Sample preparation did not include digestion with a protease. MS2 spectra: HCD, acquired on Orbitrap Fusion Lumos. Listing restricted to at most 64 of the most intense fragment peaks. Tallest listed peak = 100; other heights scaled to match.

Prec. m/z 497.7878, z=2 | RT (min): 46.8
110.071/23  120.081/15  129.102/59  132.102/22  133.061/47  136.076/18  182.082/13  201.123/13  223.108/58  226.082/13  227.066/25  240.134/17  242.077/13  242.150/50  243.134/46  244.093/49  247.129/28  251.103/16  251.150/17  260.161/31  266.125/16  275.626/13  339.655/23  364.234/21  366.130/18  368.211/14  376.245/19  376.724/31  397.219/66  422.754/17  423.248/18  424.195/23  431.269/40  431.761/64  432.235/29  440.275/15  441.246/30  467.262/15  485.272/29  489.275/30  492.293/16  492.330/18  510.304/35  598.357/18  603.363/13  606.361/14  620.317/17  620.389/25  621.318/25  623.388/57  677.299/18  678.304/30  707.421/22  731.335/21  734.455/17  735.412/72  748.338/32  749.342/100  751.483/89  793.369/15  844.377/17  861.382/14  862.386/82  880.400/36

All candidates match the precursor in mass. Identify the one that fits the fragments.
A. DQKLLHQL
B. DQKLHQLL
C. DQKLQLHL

Answer: A
The matched b and y ions number 13 for A, 9 for B and 9 for C.

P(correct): 99%
Ion assignments: 132.102: y1; 260.161: y2; 397.219: y3; 510.304: y4; 623.388: y5; 751.483: y6; 376.245: y6^2+; 440.275: y7^2+; 244.093: b2; 485.272: b4; 598.357: b5; 735.412: b6; 368.211: b6^2+; 242.150: y2-H2O; 243.134: y2-NH3; 492.293: y4-H2O; 606.361: y5-NH3; 734.455: y6-NH3; 431.761: y7-NH3^2+; 226.082: b2-H2O; 227.066: b2-NH3; 467.262: b4-H2O; 707.421: a6; 489.275: precursor-NH3^2+; 251.150: int(LH); 266.125: int(HQ); 364.234: int(LLH); 492.330: int(KLLH); 110.071: Imm-H